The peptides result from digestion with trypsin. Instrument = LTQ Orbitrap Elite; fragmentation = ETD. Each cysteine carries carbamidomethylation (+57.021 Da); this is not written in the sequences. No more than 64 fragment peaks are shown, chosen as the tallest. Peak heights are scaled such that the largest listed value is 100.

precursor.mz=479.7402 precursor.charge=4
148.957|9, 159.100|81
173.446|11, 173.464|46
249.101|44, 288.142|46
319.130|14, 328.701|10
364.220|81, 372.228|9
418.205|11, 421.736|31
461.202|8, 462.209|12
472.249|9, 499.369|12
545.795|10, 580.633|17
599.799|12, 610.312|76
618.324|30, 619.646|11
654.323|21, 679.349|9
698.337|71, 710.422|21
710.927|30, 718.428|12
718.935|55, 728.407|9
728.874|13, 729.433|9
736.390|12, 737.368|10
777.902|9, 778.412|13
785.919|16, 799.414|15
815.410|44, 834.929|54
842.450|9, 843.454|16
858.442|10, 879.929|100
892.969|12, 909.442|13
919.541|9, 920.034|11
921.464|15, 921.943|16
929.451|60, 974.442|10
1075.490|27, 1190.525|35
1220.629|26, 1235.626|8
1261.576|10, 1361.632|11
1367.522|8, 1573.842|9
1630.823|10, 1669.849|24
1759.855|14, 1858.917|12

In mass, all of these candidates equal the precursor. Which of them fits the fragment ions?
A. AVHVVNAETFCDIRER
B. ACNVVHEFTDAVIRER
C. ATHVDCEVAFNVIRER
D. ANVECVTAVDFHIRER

Selected: B, ACNVVHEFTDAVIRER. Count the c and z ions that match: 6 for A, 21 for B, 8 for C and 6 for D.

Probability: 0.99
What each peak is:
879.929,c15++
364.220,z6++
159.100,z1+
610.312,z10++
698.337,c6+
834.929,z14++
288.142,z2+
815.410,c14++
249.101,c2+
1190.525,c10+
421.736,z7++
1075.490,c9+
1220.629,z10+H+
462.209,c4+
545.795,z9++
737.368,c13++
328.701,z5++
1261.576,c11+
974.442,c8+
777.902,z13++
842.450,z7+
472.249,z8++
461.202,c4-H+